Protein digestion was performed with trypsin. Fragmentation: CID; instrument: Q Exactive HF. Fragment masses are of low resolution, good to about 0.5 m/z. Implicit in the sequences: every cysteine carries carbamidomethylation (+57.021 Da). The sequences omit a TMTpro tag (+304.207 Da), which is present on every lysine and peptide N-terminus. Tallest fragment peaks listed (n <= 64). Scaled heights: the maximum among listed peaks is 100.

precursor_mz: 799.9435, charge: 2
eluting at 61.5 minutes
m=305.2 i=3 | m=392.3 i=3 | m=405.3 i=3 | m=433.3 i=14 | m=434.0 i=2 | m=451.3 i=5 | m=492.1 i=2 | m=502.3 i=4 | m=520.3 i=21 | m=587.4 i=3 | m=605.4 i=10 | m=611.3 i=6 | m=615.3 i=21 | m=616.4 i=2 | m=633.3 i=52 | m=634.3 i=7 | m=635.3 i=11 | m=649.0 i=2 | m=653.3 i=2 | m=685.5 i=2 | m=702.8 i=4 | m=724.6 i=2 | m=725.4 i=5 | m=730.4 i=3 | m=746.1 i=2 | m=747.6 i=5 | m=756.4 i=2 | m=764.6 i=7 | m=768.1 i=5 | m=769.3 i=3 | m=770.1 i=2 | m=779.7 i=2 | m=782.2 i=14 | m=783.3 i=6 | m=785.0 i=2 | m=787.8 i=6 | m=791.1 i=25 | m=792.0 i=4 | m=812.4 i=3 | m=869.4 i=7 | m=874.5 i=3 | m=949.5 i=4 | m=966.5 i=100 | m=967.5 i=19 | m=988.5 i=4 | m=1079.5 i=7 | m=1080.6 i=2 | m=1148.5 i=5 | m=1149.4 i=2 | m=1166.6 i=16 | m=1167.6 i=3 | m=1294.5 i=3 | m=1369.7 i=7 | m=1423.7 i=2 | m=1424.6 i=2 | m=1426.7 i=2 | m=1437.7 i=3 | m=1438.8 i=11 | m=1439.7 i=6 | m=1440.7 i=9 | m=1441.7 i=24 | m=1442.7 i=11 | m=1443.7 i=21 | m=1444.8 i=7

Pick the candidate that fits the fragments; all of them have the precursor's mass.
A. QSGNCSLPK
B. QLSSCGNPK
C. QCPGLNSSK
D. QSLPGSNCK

The peptide is QSLPGSNCK (D).

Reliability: almost certain, 99%
Identified fragments:
ion	m/z
a1	405.3
b1	433.3
y1	451.3
b2-H2O	502.3
b2	520.3
a3	605.4
y2	611.3
b3-H2O	615.3
b3	633.3
b3 isotope	634.3
y3	725.4
b4	730.4
prec-H2O++	791.1
y4	812.4
y5	869.4
b6	874.5
y6-NH3	949.5
y6	966.5
y6 isotope	967.5
b7	988.5
y7	1079.5
y7 isotope	1080.6
y8	1166.6
y8 isotope	1167.6